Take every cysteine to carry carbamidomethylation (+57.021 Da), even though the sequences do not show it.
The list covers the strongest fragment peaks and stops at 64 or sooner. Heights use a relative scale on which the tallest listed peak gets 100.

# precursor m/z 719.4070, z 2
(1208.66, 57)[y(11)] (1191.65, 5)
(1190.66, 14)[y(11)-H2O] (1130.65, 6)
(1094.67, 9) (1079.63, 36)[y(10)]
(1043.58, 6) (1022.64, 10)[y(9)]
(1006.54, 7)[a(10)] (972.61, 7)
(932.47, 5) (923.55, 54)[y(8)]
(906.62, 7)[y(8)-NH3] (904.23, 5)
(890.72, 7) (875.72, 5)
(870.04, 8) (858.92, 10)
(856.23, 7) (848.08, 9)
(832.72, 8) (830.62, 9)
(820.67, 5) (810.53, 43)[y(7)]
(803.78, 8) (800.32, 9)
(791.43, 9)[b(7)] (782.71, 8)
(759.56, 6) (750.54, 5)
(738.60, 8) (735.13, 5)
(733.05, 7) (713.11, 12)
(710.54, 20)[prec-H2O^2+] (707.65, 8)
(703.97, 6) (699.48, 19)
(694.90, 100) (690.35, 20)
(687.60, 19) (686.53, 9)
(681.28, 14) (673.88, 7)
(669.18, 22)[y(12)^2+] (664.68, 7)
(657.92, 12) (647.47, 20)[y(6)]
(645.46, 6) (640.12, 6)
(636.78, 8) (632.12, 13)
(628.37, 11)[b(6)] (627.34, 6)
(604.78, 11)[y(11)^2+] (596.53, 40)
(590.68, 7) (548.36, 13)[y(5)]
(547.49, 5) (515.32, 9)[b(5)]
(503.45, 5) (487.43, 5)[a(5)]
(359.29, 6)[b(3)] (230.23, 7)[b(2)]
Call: TKEGVLYVGSKTR - secure, 99%
Formula: C63H108N18O20 | Calculated monoisotopic mass: 1436.7987 Da | Share of listed intensity explained: 42% | Bond coverage: 8 of 12 | Source protein: Beta-synuclein (SNCB, A0ABM5FKZ3) | Taxon: Pogona vitticeps | Stretches of unproven order: G9-R13

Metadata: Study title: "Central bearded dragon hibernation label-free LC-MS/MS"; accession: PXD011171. Taxonomy: Pogona vitticeps. Proteolytic enzyme: trypsin. For these measurements the instrument was Orbitrap Fusion Lumos. The fragment scans are low resolution (about ±0.5 m/z).